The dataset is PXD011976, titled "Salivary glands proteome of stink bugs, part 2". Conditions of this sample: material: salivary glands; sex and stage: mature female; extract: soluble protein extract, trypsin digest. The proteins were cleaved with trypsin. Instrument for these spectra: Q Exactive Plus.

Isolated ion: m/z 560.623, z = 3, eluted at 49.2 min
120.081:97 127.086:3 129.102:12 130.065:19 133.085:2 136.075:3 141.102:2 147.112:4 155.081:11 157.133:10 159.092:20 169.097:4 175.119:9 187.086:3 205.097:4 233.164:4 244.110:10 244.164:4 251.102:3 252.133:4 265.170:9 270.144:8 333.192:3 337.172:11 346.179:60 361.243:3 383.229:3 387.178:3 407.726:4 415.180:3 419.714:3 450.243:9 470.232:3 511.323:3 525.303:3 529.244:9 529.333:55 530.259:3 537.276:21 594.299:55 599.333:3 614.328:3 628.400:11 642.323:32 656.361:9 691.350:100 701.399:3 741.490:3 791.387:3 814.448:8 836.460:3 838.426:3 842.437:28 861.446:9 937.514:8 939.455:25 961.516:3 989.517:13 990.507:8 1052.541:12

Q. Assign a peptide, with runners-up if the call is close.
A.
1) KLDLEGWFPGSGAFR, high, 99%

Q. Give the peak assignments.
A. 175.119 y1, 450.243 y4, 537.276 y5, 594.299 y6, 691.350 y7, 346.179 y7++, 838.426 y8, 419.714 y8++, 599.333 b5, 656.361 b6, 842.437 b7, 989.517 b8, 337.172 y7-H2O++, 814.448 a7, 961.516 a8, 127.086 int. PG-CO, 155.081 int. PG, 244.110 int. GW, 415.180 int. DLEG, 120.081 Imm-F, 159.092 Imm-W

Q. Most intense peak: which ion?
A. Assignment for m/z 691.350: y7, i.e. the last 7 residues (PGSGAFR), charge 1+.

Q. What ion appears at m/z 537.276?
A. The ion y5 accounts for m/z 537.276: the last 5 residues (SGAFR), charge 1+.

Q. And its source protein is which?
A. serine--tRNA ligase (NEZAVI_LOCUS10648, A0A9P0HH46), residues 454 to 468.